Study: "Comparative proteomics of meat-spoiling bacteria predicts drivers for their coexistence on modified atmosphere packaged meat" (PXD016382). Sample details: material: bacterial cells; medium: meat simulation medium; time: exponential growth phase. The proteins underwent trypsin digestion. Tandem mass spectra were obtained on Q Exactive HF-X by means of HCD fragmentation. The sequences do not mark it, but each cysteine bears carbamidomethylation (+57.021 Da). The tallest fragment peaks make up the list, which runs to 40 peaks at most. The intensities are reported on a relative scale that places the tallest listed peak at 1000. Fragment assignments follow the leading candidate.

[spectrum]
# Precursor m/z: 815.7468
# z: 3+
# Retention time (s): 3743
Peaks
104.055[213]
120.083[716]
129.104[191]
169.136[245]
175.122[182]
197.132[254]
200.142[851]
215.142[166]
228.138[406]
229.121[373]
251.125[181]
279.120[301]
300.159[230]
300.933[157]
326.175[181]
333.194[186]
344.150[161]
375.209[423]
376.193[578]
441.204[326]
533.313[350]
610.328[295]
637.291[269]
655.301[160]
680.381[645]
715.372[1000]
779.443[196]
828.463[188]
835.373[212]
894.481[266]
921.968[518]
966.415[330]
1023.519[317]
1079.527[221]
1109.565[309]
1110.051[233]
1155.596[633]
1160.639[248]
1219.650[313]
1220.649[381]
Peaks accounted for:
* 120.08 = imm(F)
* 175.12 = y1
* 200.14 = a2
* 228.14 = b2
* 300.16 = DIA internal
* 326.18 = LDP internal
* 375.21 = b3
* 376.19 = FLD internal
* 921.97 = y15++
* 1079.53 = y9
* 1109.57 = y18++
Peptide candidates:
  NLFLDPYFKDIADNYQEALR - 90%
Modified residues: none
Explained intensity: 34%
From protein: 6-phosphogluconate dehydrogenase, decarboxylating (gndA, A0A1D2LDY5)
Residues: 388-407
Taxon: Brochothrix thermosphacta
Stretches of unproven order: N1-L2, L4-D5, P6-I11, A12-L19